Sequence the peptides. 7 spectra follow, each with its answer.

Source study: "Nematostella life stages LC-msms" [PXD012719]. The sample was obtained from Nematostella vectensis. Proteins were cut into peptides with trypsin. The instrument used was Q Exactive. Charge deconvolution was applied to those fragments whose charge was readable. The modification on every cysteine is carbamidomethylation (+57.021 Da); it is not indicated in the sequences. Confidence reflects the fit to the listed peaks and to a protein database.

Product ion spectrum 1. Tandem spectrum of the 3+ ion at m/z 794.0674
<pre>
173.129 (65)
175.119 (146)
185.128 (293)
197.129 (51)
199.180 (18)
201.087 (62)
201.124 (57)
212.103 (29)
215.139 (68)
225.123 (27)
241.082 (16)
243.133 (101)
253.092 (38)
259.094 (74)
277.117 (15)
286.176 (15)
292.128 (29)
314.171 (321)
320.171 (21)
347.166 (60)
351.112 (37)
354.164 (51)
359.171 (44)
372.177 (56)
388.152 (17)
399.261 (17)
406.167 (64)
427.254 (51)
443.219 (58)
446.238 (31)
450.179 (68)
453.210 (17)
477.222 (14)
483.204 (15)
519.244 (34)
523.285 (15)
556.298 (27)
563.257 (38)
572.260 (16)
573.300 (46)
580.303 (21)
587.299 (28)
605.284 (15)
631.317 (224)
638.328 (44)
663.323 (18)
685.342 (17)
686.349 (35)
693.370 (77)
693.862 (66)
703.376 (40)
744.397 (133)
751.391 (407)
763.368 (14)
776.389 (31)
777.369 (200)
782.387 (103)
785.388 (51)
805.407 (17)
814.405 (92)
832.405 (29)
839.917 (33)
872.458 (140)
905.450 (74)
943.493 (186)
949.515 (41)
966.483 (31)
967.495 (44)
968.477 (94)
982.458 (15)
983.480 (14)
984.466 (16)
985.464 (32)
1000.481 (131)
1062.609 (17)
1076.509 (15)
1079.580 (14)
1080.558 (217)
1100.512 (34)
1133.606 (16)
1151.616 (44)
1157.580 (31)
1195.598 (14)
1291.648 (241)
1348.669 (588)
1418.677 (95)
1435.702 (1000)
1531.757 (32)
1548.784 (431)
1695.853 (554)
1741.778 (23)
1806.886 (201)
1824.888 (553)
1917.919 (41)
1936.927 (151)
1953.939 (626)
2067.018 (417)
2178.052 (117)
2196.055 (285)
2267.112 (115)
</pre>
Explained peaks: y1 +R (175.119) | y3 +GD (347.166) | y4 +V (446.238) | y6 +GQ (631.317) | y7 +I (744.397) | y8 +Q (872.458) | y9 +A (943.493) | y10 +H (1080.558) | y12 +PN (1291.648) | y13 +G (1348.669) | y14 +S (1435.702) | y15 +I (1548.784) | y16 +F (1695.853) | y17 +E (1824.888) | y18 +E (1953.939) | y19 +L (2067.018) | y20 +E (2196.055) | y21 +A (2267.112) | b2 +LA (185.128) | b3 +E (314.171) | b4 +L (427.254) | b5 +E (556.298) | b6 +E (685.342) | b7 +F (832.405) | b17 (1806.886) | y14-NH3 (1418.677) | y15-NH3 (1531.757) | y16-NH3++ (839.917) | y18-NH3 (1936.927) | y18-H2O++ (968.477) | y20-H2O (2178.052) | b7-H2O (814.405) | b18-NH3 (1917.919) | a3 (286.176) | a4 (399.261) | internal IS-CO (173.129) | internal AE (201.087) | internal IS (201.124) | internal PN (212.103) | internal EL-CO (215.139) | internal EL-H2O (225.123) | internal EE-H2O (241.082) | internal EL (243.133) | internal EE (259.094) | internal EF (277.117) | internal ELE-H2O (354.164) | internal ELE (372.177) | internal LEEF (519.244)
Top hit: LAELEEFISGPNHAQIGQVGDR - almost certain
Mods: none
Chemical formula: C103H162N30O35
Mass error: -0.6 ppm
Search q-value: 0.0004
Taxon: Nematostella vectensis
Neutral mass: 2379.180 Da

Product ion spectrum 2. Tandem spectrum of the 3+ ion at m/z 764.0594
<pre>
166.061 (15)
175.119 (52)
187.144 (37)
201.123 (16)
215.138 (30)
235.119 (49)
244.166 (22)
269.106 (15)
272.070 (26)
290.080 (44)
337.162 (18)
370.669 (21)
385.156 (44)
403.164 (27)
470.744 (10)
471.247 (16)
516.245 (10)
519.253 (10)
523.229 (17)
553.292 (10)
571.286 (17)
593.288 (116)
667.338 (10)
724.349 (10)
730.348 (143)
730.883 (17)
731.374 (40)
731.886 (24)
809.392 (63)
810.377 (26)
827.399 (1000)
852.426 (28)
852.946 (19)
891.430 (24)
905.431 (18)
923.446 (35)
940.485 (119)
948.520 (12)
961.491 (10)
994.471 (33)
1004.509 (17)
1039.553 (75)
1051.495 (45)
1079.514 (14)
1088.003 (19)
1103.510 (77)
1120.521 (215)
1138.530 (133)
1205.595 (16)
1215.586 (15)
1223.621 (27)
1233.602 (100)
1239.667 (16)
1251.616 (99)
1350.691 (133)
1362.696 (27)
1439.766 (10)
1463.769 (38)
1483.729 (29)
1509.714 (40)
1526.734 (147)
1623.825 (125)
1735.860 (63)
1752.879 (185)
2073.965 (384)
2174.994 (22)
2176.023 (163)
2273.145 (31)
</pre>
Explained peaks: y1 +R (175.119) | y5 (593.288) | y6 +H (730.348) | y7 +P (827.399) | y8 +I (940.485) | y8++ (470.744) | y9 +V (1039.553) | y11 +SL (1239.667) | b2 +EC (290.080) | b3 +L (403.164) | b4 +L (516.245) | b6 +AH (724.349) | b8 +QA (923.446) | b9 +Q (1051.495) | b10 +S (1138.530) | b11 +L (1251.616) | b12 +V (1350.691) | b13 +I (1463.769) | y7-H2O (809.392) | y7-NH3 (810.377) | b2-H2O (272.070) | b3-H2O (385.156) | b8-H2O (905.431) | b10-H2O (1120.521) | b11-H2O (1233.602) | b12-NH3++ (667.338) | a11 (1223.621) | internal SL (201.123) | internal PH (235.119) | internal AHQ (337.162)
Top hit: ECLLAHQAQSLVIPHSTTER - almost certain
Mods: only the fixed ones
Chemical formula: C97H160N30O32S
Mass error: +1.2 ppm
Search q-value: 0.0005
Taxon: Nematostella vectensis
Neutral mass: 2289.156 Da

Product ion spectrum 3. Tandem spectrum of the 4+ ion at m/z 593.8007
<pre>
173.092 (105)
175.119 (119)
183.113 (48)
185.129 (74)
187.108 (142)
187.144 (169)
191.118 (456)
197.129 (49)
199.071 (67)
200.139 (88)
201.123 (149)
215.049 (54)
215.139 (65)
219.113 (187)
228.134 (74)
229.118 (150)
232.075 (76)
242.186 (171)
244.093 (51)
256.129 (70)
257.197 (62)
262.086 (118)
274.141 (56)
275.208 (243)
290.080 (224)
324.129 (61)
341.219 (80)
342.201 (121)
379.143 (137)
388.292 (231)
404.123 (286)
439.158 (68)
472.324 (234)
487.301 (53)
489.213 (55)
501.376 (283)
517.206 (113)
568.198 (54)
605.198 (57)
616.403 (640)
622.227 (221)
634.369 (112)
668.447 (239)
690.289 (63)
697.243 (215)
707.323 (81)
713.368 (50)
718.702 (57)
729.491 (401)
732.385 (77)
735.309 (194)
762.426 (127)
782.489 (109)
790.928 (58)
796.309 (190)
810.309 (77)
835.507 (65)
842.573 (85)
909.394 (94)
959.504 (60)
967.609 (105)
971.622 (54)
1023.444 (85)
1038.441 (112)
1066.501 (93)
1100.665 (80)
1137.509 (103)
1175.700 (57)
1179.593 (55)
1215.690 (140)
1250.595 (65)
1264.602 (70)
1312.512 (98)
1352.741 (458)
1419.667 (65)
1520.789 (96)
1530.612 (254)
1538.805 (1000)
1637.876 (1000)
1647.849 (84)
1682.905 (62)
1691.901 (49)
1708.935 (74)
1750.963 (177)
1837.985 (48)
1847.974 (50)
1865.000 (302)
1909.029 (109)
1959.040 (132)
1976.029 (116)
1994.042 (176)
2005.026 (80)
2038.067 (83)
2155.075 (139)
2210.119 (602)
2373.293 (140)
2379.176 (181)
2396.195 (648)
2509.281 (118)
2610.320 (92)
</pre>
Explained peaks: y2 +KK (275.208) | y3 +L (388.292) | y4 +I (501.376) | y5 +D (616.403) | y6 +I (729.491) | y7 +I (842.573) | y8 +E (971.622) | y9 +E (1100.665) | y10 +D (1215.690) | y11 +H (1352.741) | y13 +GE (1538.805) | y14 +V (1637.876) | y15 +I (1750.963) | y16 +N (1865.000) | y17 +E (1994.042) | y18+++ +C (718.702) | b2 +FA (219.113) | b3 +C (379.143) | b5 +EN (622.227) | b6 +I (735.309) | b13 (1530.612) | y2-H2O (257.197) | y12-H2O++ (732.385) | y13-H2O (1520.789) | y16-NH3 (1847.974) | y17-H2O (1976.029) | b5-NH3 (605.198) | a2 (191.118) | a6 (707.323) | internal NI-CO (200.139) | internal ID-CO (201.123) | internal NI (228.134) | internal ID (229.118) | internal AC (232.075) | internal LK (242.186) | internal EN (244.093) | internal CE-CO (262.086) | internal CE (290.080) | internal GEH (324.129) | internal IID (342.201) | internal CEN (404.123) | internal GEHD (439.158) | internal CENI (517.206)
Top hit: FACENIVGEHDEEIIDILKK - almost certain
Mods: only the fixed ones
Chemical formula: C104H166N26O35S
Mass error: +0.3 ppm
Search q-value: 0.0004
Neutral mass: 2371.174 Da

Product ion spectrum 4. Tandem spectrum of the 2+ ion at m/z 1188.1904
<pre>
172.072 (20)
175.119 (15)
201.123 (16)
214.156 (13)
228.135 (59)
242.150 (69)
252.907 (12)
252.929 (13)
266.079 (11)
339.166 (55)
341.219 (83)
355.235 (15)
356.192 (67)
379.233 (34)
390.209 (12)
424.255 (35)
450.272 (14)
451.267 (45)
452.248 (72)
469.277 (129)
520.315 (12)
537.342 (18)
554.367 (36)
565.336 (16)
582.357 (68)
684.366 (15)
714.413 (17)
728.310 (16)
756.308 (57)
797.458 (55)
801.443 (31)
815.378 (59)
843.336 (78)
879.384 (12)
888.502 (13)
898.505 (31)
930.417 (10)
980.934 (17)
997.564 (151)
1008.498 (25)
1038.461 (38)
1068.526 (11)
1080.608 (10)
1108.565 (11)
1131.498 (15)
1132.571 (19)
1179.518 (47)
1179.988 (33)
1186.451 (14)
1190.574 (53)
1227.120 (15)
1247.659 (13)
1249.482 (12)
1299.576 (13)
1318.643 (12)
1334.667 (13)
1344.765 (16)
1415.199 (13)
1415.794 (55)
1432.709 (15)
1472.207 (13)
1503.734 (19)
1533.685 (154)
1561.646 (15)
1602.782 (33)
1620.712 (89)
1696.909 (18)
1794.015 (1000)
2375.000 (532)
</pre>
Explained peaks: y7 (714.413) | y8 +S (801.443) | y10 +PV (997.564) | y13 +SFL (1344.765) | y14 +A (1415.794) | y18 (1794.015) | b2 +QL (242.150) | b3 +N (356.192) | b4 +L (469.277) | b5 +L (582.357) | y18-H2O++ (888.502) | b3-NH3 (339.166) | b4-H2O (451.267) | b4-NH3 (452.248) | b5-NH3 (565.336) | a2 (214.156) | a5 (554.367) | internal LN (228.135) | internal LNL (341.219) | internal LPPA (379.233) | internal PPAIA (450.272)
Top hit: QLNLLPPAIASFLPVSPLGTAQK - highly likely
Mods: none
Chemical formula: C111H183N27O30
Mass error: +1.6 ppm
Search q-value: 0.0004
Taxon: Nematostella vectensis
Neutral mass: 2374.366 Da

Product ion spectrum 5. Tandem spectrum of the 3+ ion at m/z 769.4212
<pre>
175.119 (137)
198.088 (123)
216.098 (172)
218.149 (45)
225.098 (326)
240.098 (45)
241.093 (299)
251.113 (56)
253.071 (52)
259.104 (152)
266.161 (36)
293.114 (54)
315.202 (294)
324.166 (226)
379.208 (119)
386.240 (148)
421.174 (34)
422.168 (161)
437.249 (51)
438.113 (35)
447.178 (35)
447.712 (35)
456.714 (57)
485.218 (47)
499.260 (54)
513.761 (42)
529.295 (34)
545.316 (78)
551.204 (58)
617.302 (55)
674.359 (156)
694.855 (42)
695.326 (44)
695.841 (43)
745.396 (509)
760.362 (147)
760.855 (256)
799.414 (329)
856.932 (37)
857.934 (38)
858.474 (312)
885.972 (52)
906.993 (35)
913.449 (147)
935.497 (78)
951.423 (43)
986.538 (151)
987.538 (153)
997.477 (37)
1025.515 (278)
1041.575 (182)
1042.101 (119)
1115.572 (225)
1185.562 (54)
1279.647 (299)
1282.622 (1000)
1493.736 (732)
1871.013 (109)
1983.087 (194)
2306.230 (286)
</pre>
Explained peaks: y1 +R (175.119) | y16++ (885.972) | y17++ +V (935.497) | y18 +I (1983.087) | y19++ +V (1041.575) | b2 +SH (225.098) | b3 +V (324.166) | b4 +I (437.249) | parent (2306.230)
Top hit: SHVIVMAATNRPNSVDVALRR - highly likely
Mods: none
Chemical formula: C97H168N34O29S
Mass error: -0.8 ppm
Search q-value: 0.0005
Taxon: Nematostella vectensis
Neutral mass: 2305.242 Da

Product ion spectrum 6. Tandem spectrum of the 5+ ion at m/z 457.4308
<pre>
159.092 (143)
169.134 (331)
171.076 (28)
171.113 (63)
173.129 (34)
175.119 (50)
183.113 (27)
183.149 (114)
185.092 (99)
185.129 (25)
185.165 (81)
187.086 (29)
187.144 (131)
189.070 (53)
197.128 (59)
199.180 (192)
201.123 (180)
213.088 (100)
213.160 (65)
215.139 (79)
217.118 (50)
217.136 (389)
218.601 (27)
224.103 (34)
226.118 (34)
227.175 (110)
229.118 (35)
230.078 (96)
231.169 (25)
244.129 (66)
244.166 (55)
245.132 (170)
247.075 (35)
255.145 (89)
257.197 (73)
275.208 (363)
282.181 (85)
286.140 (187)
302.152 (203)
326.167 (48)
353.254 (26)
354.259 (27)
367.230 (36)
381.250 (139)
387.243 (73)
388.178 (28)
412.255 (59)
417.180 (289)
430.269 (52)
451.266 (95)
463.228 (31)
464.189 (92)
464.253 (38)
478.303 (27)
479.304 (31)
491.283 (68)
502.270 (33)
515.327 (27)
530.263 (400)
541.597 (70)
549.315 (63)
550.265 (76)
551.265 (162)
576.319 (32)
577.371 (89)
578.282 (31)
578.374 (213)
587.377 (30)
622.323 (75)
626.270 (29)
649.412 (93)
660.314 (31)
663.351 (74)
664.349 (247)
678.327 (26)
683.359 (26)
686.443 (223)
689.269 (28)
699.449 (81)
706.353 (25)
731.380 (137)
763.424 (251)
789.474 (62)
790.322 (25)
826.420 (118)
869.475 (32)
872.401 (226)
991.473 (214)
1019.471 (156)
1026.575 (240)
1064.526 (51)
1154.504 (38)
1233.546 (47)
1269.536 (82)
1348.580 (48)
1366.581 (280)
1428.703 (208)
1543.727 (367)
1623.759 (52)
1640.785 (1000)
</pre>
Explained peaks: y2 +KK (275.208) | y4 +TD (491.283) | y5 +M (622.323) | y7 +GF (826.420) | y9 +TH (1064.526) | y13 (1428.703) | y14 +D (1543.727) | y15 +P (1640.785) | b2 +IM (245.132) | b3 +G (302.152) | b5 +LD (530.263) | y2-H2O (257.197) | y15-NH3 (1623.759) | a2 (217.136) | a5 (502.270) | internal DGG (230.078) | internal GLD (286.140) | internal MGLD (417.180) | internal PDGGH (464.189)
Top hit: IMGLDLPDGGHLTHGFMTDKK - almost certain
Mods: none
Chemical formula: C100H159N27O30S2
Mass error: -0.5 ppm
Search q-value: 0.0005
Taxon: Nematostella vectensis
Neutral mass: 2282.118 Da

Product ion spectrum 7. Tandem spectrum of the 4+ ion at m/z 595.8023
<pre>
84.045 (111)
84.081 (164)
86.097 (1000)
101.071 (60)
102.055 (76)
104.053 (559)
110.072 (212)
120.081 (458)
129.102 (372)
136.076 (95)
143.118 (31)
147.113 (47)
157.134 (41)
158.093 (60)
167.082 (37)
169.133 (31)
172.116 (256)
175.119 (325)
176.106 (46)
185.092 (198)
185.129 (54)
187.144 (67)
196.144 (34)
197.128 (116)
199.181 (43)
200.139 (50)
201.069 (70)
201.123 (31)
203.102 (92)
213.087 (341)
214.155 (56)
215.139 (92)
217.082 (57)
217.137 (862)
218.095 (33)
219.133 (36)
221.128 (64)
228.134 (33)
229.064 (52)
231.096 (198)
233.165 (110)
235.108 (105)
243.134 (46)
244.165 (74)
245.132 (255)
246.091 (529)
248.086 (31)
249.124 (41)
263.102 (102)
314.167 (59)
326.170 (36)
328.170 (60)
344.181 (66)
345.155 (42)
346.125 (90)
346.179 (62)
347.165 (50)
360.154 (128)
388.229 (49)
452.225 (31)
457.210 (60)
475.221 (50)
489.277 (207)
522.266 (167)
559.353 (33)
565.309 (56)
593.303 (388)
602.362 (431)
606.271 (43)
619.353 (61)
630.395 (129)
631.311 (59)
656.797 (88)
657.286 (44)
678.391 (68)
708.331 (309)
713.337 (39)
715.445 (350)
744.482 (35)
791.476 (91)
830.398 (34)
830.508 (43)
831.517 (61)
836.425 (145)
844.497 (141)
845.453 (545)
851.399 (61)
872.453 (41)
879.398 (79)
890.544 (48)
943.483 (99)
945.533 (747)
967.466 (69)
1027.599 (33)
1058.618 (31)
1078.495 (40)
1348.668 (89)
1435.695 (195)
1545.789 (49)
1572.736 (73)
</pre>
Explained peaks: y1 +R (175.119) | y3 +GD (347.165) | y6 +GQV (631.311) | y8 +QI (872.453) | y9 +A (943.483) | y13 (1348.668) | y14 +S (1435.695) | b2 +LA (185.129) | b3 +E (314.167) | y1-NH3 (158.093) | a2 (157.134) | E-H2O immonium (84.045) | L/I immonium (86.097) | Q immonium (101.071) | E immonium (102.055) | H immonium (110.072) | F immonium (120.081)
Top hit: LAELEEFISGPNHAQIGQVGDR - highly likely
Mods: none
Chemical formula: C103H162N30O35
Mass error: -0.8 ppm
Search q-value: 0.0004
Taxon: Nematostella vectensis
Neutral mass: 2379.180 Da